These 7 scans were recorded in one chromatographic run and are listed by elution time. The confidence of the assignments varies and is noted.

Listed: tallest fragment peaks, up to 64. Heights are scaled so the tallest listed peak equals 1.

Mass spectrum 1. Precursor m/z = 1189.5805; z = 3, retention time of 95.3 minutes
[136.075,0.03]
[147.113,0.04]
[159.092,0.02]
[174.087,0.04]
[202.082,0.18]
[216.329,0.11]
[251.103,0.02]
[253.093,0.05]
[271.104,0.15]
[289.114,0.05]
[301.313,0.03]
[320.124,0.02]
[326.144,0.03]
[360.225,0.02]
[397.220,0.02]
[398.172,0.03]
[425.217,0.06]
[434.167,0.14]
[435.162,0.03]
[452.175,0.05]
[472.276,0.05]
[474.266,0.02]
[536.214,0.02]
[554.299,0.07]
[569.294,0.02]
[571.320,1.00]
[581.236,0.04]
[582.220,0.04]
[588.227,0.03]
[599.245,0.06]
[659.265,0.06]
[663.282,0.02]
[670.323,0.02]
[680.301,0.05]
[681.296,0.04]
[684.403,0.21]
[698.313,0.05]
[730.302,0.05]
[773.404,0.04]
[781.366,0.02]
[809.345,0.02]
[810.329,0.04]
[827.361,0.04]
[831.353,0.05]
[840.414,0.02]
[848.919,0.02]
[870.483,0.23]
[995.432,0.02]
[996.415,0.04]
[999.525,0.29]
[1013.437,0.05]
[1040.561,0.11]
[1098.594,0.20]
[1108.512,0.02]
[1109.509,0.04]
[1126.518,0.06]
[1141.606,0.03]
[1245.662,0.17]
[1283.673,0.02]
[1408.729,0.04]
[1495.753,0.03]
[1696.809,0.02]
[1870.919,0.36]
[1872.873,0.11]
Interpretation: MSMKEVDEQM(ox)LSVQSKNSSYFVEWIPNNVK with an M+3 precursor [45%] / MSM(ox)KEVDEQMLSVQSKNSSYFVEWIPNNVK with an M+3 precursor [20%] / M(ox)SMKEVDEQMLSVQSKNSSYFVEWIPNNVK with an M+3 precursor [20%]
Positional isomers that this scan does not fully resolve.
Protein: Tubulin beta-4A chain (Tubb4a, Q9D6F9)
Peak annotations (best match):
m/z 147.113: y(1)
m/z 360.225: y(3)
m/z 474.266: y(4)
m/z 571.320: y(5)
m/z 684.403: y(6)
m/z 870.483: y(7)
m/z 999.525: y(8)
m/z 1098.594: y(9)
m/z 1245.662: y(10)
m/z 1408.729: y(11)
m/z 1495.753: y(12)
m/z 848.919: y(14)^2+
m/z 840.414: y(14)-NH3^2+
m/z 174.087: internal NS-CO
m/z 202.082: internal NS
m/z 251.103: internal SY
m/z 271.104: internal NSS-H2O
m/z 289.114: internal NSS
m/z 326.144: internal PNN
m/z 397.220: internal WIP
m/z 398.172: internal SYF
m/z 425.217: internal PNNV
m/z 452.175: internal NSSY
m/z 136.075: immonium Y
m/z 159.092: immonium W

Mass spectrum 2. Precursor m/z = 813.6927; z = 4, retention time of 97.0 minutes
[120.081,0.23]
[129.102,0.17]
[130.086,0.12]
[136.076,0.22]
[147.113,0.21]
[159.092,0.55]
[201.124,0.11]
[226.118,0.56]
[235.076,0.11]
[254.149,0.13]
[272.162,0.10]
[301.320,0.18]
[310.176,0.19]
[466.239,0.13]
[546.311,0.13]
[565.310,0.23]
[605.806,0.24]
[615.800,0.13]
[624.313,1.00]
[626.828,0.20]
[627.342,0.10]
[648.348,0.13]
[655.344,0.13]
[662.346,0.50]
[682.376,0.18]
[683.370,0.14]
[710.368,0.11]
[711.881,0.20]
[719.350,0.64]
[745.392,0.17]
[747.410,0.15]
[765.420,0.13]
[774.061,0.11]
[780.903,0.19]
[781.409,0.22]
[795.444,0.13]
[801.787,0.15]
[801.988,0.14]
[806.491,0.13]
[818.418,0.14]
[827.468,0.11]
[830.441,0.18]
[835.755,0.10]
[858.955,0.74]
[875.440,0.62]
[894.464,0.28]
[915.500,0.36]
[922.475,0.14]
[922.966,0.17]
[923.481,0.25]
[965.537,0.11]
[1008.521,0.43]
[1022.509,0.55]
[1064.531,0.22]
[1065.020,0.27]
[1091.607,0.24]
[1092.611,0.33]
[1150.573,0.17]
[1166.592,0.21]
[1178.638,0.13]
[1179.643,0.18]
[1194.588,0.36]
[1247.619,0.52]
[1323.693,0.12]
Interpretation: LPQLERITEGDAVIGVASSGLHSN(deam)GFSLVRK [80%]
Peak annotations:
m/z 147.113: y(1)
m/z 806.491: y(7)
m/z 745.392: y(14)^2+
m/z 780.903: y(15)^2+
m/z 830.441: y(16)^2+
m/z 858.955: y(17)^2+
m/z 915.500: y(18)^2+
m/z 626.828: b(11)^2+
m/z 1323.693: b(12)
m/z 662.346: b(12)^2+
m/z 711.881: b(13)^2+
m/z 129.102: y(1)-H2O
m/z 130.086: y(1)-NH3
m/z 120.081: immonium F
m/z 781.409: y(15)^2+ isotope

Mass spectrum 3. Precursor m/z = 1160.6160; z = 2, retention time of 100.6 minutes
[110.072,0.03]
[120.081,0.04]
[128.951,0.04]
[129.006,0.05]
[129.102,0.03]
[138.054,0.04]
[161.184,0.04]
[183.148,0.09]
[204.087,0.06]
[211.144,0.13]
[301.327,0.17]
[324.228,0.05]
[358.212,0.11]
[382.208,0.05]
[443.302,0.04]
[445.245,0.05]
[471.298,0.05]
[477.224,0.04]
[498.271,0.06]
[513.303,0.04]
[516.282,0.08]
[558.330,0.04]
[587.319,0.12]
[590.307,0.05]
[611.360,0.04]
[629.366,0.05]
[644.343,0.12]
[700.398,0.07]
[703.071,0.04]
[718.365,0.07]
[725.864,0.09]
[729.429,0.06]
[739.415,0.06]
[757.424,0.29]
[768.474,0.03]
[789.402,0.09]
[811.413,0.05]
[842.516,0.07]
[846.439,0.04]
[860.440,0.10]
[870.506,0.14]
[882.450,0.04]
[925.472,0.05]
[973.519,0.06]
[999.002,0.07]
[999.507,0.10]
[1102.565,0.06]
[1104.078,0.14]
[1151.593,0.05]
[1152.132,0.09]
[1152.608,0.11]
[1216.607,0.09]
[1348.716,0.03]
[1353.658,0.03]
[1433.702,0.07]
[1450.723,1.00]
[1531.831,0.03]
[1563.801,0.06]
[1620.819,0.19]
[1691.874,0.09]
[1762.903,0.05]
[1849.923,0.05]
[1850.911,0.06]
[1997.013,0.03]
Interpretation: IPIFSAAGLPHNEIAAQICRQA [99%]
Elemental formula: C103H166N30O29S; Cleavages seen: 18 of 21
Peak annotations:
m/z 477.224: y(4)
m/z 590.307: y(5)
m/z 718.365: y(6)
m/z 789.402: y(7)
m/z 860.440: y(8)
m/z 973.519: y(9)
m/z 1102.565: y(10)
m/z 1216.607: y(11)
m/z 1353.658: y(12)
m/z 1450.723: y(13)
m/z 725.864: y(13)^2+
m/z 1563.801: y(14)
m/z 1620.819: y(15)
m/z 1691.874: y(16)
m/z 846.439: y(16)^2+
m/z 1762.903: y(17)
m/z 1849.923: y(18)
m/z 925.472: y(18)^2+
m/z 1997.013: y(19)
m/z 999.002: y(19)^2+
m/z 1104.078: y(21)^2+
m/z 211.144: b(2)
m/z 324.228: b(3)
m/z 471.298: b(4)
m/z 558.330: b(5)
m/z 629.366: b(6)
m/z 700.398: b(7)
m/z 757.424: b(8)
m/z 870.506: b(9)
m/z 1531.831: b(15)
m/z 1433.702: y(13)-NH3
m/z 611.360: b(6)-H2O
m/z 739.415: b(8)-H2O
m/z 183.148: a(2)
m/z 443.302: a(4)
m/z 729.429: a(8)
m/z 842.516: a(9)
m/z 358.212: internal PIF
m/z 445.245: internal PIFS
m/z 516.282: internal PIFSA
m/z 587.319: internal PIFSAA
m/z 110.072: immonium H
m/z 120.081: immonium F
m/z 999.507: y(19)^2+ isotope
m/z 1850.911: y(18) isotope

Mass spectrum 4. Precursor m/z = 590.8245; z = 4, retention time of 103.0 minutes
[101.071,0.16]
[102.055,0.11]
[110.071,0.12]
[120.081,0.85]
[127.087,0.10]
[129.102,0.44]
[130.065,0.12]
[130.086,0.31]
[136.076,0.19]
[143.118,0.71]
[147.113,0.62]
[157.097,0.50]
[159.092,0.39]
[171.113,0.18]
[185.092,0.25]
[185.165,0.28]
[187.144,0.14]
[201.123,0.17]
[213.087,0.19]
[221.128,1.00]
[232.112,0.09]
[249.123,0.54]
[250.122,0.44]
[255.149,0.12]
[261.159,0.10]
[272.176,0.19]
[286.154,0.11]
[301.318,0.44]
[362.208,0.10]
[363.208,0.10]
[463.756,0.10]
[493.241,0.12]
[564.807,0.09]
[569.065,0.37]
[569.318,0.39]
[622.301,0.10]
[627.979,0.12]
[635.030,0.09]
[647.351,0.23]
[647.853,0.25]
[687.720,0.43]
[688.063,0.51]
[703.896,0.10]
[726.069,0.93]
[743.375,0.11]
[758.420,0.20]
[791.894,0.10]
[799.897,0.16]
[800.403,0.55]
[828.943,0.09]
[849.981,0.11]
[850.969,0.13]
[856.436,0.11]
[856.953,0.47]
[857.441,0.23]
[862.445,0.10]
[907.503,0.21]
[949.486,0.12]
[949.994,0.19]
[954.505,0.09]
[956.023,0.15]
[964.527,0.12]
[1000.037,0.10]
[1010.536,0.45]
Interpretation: SPN(deam)GTIRNILGGTVFREAIICK [70%] / SPNGTIRN(deam)ILGGTVFREAIICK [15%]
Positional isomers that this scan does not fully resolve.
Peak annotations (best match):
m/z 147.113: y(1)
m/z 250.122: y(2)
m/z 363.208: y(3)
m/z 647.351: y(12)^2+
m/z 703.896: y(13)^2+
m/z 635.030: y(17)^3+
m/z 687.720: y(19)^3+
m/z 726.069: y(20)^3+
m/z 758.420: y(21)^3+
m/z 569.065: y(21)^4+
m/z 185.092: b(2)
m/z 954.505: b(9)
m/z 129.102: y(1)-H2O
m/z 130.086: y(1)-NH3
m/z 232.112: y(2)-H2O
m/z 157.097: a(2)
m/z 102.055: immonium E
m/z 120.081: immonium F
m/z 569.318: y(21)^4+ isotope
m/z 647.853: y(12)^2+ isotope

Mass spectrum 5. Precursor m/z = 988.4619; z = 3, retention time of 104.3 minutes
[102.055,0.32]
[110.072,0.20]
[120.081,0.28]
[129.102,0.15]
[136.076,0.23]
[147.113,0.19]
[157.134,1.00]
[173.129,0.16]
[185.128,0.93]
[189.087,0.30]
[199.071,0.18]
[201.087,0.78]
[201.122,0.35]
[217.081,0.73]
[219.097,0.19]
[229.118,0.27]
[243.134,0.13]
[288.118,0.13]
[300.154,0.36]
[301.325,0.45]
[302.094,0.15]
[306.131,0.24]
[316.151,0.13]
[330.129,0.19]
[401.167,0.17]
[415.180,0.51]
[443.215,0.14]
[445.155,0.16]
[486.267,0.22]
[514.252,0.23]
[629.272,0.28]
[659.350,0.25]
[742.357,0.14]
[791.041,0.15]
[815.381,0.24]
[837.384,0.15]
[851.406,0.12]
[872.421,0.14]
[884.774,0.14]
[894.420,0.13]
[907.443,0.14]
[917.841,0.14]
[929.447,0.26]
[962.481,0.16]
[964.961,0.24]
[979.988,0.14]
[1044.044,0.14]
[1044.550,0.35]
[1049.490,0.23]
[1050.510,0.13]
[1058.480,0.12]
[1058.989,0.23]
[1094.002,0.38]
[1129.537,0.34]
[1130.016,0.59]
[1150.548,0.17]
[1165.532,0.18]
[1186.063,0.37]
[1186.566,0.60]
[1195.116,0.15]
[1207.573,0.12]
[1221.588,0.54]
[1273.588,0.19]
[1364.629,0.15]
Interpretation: LADDVDLEQVANETHGHVGADLAALCSEA [90%]
Elemental formula: C123H195N35O48S; Cleavages seen: 12 of 28; Protein: Transitional endoplasmic reticulum ATPase (Vcp, Q01853)
Peak annotations:
m/z 219.097: y(2)
m/z 306.131: y(3)
m/z 185.128: b(2)
m/z 300.154: b(3)
m/z 415.180: b(4)
m/z 514.252: b(5)
m/z 629.272: b(6)
m/z 742.357: b(7)
m/z 1094.002: b(21)^2+
m/z 1150.548: b(22)^2+
m/z 1186.063: b(23)^2+
m/z 1221.588: b(24)^2+
m/z 201.087: y(2)-H2O
m/z 288.118: y(3)-H2O
m/z 1364.629: b(27)-NH3^2+
m/z 157.134: a(2)
m/z 330.129: internal DDV
m/z 401.167: internal ADDV
m/z 443.215: internal DVDL
m/z 445.155: internal DDVD
m/z 102.055: immonium E
m/z 110.072: immonium H
m/z 1186.566: b(23)^2+ isotope

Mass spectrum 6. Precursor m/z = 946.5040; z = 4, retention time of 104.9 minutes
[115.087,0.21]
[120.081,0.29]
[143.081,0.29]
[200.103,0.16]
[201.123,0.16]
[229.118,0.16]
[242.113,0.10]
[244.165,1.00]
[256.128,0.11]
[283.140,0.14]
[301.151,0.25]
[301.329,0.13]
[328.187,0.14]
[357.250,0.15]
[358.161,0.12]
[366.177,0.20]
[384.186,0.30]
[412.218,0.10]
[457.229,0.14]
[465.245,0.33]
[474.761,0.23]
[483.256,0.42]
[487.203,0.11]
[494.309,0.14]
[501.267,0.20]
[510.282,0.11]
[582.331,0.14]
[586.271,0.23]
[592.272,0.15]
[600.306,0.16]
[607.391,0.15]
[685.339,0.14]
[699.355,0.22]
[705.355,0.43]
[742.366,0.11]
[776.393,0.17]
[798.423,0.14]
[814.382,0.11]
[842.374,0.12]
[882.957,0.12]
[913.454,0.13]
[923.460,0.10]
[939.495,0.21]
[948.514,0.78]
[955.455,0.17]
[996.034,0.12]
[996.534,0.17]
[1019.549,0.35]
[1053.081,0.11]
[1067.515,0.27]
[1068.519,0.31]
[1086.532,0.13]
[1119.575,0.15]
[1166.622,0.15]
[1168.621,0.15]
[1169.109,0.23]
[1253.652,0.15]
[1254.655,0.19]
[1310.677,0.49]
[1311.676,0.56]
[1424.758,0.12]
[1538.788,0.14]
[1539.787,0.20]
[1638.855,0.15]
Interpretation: no peptide assigned

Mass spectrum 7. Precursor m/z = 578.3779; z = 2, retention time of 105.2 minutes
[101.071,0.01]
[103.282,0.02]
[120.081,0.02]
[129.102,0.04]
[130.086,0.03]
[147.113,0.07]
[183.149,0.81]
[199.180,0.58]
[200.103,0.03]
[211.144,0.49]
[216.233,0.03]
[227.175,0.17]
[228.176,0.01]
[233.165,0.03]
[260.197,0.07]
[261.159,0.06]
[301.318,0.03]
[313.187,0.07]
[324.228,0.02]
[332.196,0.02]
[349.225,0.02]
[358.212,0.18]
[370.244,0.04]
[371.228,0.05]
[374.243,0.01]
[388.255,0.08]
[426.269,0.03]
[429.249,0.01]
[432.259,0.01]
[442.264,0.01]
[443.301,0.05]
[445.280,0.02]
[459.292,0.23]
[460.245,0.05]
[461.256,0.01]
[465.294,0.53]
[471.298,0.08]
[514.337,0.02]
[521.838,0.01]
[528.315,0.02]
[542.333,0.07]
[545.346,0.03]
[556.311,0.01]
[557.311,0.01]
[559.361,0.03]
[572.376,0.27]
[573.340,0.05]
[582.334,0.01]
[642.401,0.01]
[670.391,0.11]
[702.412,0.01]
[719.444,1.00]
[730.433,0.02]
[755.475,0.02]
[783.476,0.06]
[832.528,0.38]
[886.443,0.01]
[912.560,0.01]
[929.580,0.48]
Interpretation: LLPLFLAQLK [99%]
Elemental formula: C58H98N12O12; Cleavages seen: 9 of 9
Peak annotations:
m/z 147.113: y(1)
m/z 260.197: y(2)
m/z 388.255: y(3)
m/z 459.292: y(4)
m/z 572.376: y(5)
m/z 719.444: y(6)
m/z 832.528: y(7)
m/z 929.580: y(8)
m/z 465.294: y(8)^2+
m/z 521.838: y(9)^2+
m/z 227.175: b(2)
m/z 324.228: b(3)
m/z 129.102: y(1)-H2O
m/z 130.086: y(1)-NH3
m/z 370.244: y(3)-H2O
m/z 371.228: y(3)-NH3
m/z 442.264: y(4)-NH3
m/z 702.412: y(6)-NH3
m/z 912.560: y(8)-NH3
m/z 199.180: a(2)
m/z 183.149: internal LP-CO
m/z 200.103: internal AQ
m/z 211.144: internal LP
m/z 233.165: internal LF-CO
m/z 261.159: internal LF
m/z 313.187: internal LAQ
m/z 332.196: internal FLA
m/z 358.212: internal PLF
m/z 374.243: internal LFL
m/z 426.269: internal LAQL
m/z 445.280: internal LFLA
m/z 471.298: internal LPLF
m/z 542.333: internal PLFLA
m/z 670.391: internal PLFLAQ
m/z 101.071: immonium Q
m/z 120.081: immonium F
m/z 228.176: b(2) isotope

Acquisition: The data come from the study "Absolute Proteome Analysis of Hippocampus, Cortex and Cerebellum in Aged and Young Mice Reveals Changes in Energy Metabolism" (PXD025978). The origin of the sample is Mus musculus. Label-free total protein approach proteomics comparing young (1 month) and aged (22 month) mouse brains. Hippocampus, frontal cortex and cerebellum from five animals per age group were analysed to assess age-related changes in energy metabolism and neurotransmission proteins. Sample details: strain: C57BL/10J; extract: SDS lysate, MED FASP LysC and trypsin digest. Proteins were digested with trypsin. Mass spectrometer Q Exactive HF, fragmentation HCD.